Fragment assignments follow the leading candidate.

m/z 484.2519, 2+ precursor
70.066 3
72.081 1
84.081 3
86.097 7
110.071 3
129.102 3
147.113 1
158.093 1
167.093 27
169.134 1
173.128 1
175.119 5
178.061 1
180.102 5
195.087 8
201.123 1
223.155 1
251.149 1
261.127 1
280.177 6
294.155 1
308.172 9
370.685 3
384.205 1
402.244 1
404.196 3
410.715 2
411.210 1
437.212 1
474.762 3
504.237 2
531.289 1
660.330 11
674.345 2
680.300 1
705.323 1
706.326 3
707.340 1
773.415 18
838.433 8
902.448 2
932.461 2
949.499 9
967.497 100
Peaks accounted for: {"175.12": "y1", "402.24": "y3", "531.29": "y4", "660.33": "y5", "773.42": "y6", "308.17": "b2", "437.21": "b3", "680.30": "b5", "158.09": "y1-NH3", "167.09": "a1", "280.18": "a2", "967.50": "parent", "86.10": "immonium L/I", "110.07": "immonium H"}
Putative peptide: H[Carbamidomethyl]LEENLR
Confidence in the match: 0.70
Competing matches: [Carbamidomethyl]-HLEENLR, 0.20
Too few site-determining ions to place the modification firmly.
Neutral mass: 966.489 Da

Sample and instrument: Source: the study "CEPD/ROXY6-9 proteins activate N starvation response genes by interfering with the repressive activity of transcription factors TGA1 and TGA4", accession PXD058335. The sample was obtained from Arabidopsis thaliana. Sample conditions: strain: Col-0; material: root; treatment: biotin 150 µM, 1 h; extract: streptavidin pull-down of biotinylated proteins. Proteins were subjected to digestion with trypsin. The measurements were made on Q Exactive HF. Fragments with a clear isotope pattern were recalculated as singly charged ions.